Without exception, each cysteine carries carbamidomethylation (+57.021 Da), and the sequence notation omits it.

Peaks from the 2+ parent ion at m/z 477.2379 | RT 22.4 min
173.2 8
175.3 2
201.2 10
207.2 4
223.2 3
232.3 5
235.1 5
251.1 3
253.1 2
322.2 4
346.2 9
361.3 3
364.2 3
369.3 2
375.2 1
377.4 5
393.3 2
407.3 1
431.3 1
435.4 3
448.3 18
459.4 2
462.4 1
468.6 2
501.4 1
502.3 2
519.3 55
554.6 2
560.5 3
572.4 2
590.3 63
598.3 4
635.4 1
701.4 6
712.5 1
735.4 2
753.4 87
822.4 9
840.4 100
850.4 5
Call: ISYAASEGR
Confidence in the match: 99%
Modifications: none | Formula: C40H64N12O15 | Calculated mass: 952.4614 Da | Intensity explained: 86% | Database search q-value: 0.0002 | Neutral mass: 952.461 Da | Stretches of unproven order: G8-R9
Assignments: 232.3 y2, 361.3 y3, 448.3 y4, 519.3 y5, 590.3 y6, 753.4 y7, 377.4 y7²⁺, 840.4 y8, 201.2 b2, 364.2 b3, 435.4 b4, 572.4 y6-H2O, 735.4 y7-H2O, 822.4 y8-H2O, 346.2 b3-H2O, 173.2 a2

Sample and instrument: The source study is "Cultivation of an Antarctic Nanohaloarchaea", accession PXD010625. Sample conditions: run type: fraction series; organism: Candidatus Nanohaloarchaeum antarcticus with Halorubrum lacusprofundi (enrichment co-culture); material: cells (whole cell protein extract); extract: SDS-PAGE gel slice, in-gel trypsin digest; fraction: gel slice below 52 kDa. Proteins were subjected to digestion with trypsin. Which instrument? Orbitrap Fusion Lumos. Low-resolution MS/MS; allow 0.5 m/z on fragment masses.